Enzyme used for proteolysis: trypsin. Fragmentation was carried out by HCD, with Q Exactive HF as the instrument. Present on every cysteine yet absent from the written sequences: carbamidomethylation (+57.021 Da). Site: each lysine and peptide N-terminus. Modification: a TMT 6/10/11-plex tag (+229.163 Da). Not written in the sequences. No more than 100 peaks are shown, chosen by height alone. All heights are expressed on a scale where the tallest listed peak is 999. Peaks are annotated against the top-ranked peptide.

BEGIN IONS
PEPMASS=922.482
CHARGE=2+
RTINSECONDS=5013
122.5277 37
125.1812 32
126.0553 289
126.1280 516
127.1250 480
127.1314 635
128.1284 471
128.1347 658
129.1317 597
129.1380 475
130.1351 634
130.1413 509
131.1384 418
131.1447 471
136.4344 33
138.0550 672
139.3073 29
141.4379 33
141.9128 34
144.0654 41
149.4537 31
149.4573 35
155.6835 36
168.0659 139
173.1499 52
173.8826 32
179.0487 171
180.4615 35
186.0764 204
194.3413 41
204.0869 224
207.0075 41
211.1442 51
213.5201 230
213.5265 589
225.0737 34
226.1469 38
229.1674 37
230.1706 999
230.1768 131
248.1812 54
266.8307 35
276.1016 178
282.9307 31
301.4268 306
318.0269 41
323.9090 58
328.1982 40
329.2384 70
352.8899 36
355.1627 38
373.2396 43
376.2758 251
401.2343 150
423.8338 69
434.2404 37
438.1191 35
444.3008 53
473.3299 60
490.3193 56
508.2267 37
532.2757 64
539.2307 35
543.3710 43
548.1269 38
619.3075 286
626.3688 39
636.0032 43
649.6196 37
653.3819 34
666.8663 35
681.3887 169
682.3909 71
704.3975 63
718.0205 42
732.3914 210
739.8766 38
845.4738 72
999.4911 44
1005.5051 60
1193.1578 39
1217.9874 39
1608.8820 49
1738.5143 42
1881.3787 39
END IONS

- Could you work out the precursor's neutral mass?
  Result 1842.949 Da; calc: (m/z − 1.00728) × 2.

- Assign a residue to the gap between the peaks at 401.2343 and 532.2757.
  For a gap of 131.0414, the match is methionine (M), with residue mass 131.0405.

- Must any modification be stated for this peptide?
  No.

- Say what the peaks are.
  y1 376.28, y2 490.32, y3 653.38, y5 999.49, b2 401.23, b3 532.28, b4 619.31, b5 732.39, b6 845.47, b7 1005.51, a2 373.24, a5 704.40, whole tag 230.17, tag reporter 126.13, tag reporter 127.13, tag reporter 127.13, tag reporter 128.13, tag reporter 128.13, tag reporter 129.13, tag reporter 129.14, tag reporter 130.14, tag reporter 130.14, tag reporter 131.14, tag reporter 131.14

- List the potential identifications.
  1. GNMSLICWYNK - 0.99

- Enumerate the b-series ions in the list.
  b2, b3, b4, b5, b6 and b7.

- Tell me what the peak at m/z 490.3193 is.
  m/z 490.3193 is identified as y2, representing the last 2 residues (NK), charge 1+.

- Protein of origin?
  PiggyBac transposable element-derived protein 5 (Pgbd5, D3YZI9), residues 398 to 408.

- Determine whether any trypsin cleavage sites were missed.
  None were missed.